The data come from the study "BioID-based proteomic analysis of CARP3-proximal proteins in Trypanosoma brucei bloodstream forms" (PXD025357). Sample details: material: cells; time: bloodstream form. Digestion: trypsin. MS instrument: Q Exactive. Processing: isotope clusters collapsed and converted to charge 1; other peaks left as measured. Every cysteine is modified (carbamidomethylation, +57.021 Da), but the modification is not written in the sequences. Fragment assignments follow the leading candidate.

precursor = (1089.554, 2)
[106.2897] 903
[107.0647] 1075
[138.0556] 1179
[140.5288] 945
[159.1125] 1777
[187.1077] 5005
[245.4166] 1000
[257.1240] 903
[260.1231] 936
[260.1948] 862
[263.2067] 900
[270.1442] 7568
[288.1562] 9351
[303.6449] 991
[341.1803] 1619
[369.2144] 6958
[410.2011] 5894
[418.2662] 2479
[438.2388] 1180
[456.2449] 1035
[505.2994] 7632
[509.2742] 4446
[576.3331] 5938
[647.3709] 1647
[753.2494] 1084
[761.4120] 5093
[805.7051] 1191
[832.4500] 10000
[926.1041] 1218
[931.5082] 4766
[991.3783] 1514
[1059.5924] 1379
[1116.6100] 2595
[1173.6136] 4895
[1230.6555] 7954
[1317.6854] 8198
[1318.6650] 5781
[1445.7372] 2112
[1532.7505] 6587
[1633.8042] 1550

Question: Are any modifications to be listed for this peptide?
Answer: None.

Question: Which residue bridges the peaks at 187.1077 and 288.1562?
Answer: Here the gap is 101.0485, a match for threonine (T) with its residue mass of 101.0477.

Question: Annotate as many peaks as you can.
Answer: a2 at 159.1125, b2 at 187.1077, internal ANA at 257.1240, internal SAT at 260.1231, y2 at 260.1948, b3-H2O at 270.1442, b3 at 288.1562, b4-H2O at 369.2144, y4 at 418.2662, b5-H2O at 456.2449, y5 at 505.2994, y6 at 576.3331, y7 at 647.3709, y8 at 761.4120, y9 at 832.4500, y10 at 931.5082, y12 at 1059.5924, y13 at 1116.6100, y14 at 1173.6136, y15 at 1230.6555, y16 at 1317.6854, y17 at 1445.7372, y18 at 1532.7505, y19 at 1633.8042

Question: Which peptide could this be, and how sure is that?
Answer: SVTVSATSQSGGGGAVANAASGTIK
Chance of being right: 99%

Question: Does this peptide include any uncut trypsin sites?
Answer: The peptide contains none.

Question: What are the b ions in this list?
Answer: b2 and b3.

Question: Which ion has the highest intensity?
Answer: The signal at m/z 832.4500 is annotated y9: the last 9 residues (ANAASGTIK), charge 1+.

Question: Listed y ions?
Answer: y2, y4, y5, y6, y7, y8, y9, y10, y12, y13, y14, y15, y16, y17, y18 and y19.